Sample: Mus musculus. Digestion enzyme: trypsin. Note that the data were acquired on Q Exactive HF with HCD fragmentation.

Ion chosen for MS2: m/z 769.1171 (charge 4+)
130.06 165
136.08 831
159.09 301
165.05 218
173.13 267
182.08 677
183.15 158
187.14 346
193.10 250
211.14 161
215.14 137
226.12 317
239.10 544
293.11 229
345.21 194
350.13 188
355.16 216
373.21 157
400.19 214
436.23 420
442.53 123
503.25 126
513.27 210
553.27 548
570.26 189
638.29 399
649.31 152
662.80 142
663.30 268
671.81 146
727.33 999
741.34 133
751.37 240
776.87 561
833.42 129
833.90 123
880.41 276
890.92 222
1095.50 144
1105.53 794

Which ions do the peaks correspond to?
- 436.23: y4
- 638.29: y6 +SD
- 751.37: y7 +I
- 880.41: y8 +E
- 1105.53: y10 +PQ
- 553.27: y10++
- 400.19: b3 +RQD
- 513.27: b4 +L
- 570.26: b10++
- 663.30: b11++ +W
- 442.53: b11+++
- 727.33: b12++ +Q
- 776.87: b13++ +V
- 890.92: b15++ +LD
- 183.15: internal-LP-CO
- 211.14: internal-LP
- 226.12: internal-PQ
- 355.16: internal-PQE
- 136.08: Imm-Y
- 159.09: Imm-W

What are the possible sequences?
1. RQDLPHGYDGWQVLDSTPQEISDGGFR, 0.99

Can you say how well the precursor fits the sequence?
Referenced to the computed m/z of 769.1154, the error is +2.2 ppm.

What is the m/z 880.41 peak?
The ion y8 accounts for m/z 880.41: the last 8 residues (EISDGGFR), charge 1+.

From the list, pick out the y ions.
y4, y6, y7, y8 and y10.

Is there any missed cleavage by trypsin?
1, on the C-terminal side of R1.